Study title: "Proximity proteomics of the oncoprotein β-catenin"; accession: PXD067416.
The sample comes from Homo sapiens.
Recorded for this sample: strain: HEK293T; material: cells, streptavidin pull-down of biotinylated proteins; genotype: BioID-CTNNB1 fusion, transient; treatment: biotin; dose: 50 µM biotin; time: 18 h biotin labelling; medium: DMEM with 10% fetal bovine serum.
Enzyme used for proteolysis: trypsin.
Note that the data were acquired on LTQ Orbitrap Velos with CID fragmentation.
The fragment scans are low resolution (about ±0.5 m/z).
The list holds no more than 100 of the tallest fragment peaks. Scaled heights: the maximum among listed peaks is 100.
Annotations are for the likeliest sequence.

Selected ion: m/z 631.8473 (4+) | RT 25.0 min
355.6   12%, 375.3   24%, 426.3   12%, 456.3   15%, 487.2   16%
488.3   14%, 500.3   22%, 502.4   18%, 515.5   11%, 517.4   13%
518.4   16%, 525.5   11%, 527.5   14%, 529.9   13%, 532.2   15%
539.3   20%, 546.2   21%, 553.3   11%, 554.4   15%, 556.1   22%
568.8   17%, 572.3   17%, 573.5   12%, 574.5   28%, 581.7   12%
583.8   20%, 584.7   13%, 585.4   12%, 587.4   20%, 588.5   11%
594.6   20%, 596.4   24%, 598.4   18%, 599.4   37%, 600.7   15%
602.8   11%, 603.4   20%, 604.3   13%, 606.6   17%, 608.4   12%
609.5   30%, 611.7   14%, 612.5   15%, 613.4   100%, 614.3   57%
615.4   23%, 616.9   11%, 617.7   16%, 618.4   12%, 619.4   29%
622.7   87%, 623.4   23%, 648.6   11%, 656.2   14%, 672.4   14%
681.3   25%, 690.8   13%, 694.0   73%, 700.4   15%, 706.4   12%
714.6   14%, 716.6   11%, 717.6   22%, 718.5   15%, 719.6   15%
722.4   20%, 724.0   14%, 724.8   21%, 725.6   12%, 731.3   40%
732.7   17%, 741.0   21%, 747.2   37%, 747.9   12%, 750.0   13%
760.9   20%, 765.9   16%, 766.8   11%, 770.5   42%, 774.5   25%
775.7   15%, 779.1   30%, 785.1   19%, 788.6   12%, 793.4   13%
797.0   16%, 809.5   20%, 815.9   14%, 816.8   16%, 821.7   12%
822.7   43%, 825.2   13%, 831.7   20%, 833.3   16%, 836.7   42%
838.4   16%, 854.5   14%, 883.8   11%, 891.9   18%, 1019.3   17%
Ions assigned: y3 375.3, y7 731.3, y12^2 694.0, y14^2 779.1, y15^2 836.7, b6 596.4
Likeliest peptide: QGALLLEQDGIIKPWMGGEISLR
How sure: 99%
Alternatives: n/a
Formula: C113H186N30O33S | Mass error: +3.2 ppm | Share of listed intensity explained: 11% | Bonds covered: 6 of 22 | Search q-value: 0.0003 | Residues whose order the peaks leave open: Q1-L6, E7-Q8, G10-I11, I12-M16, G17-I20, S21-R23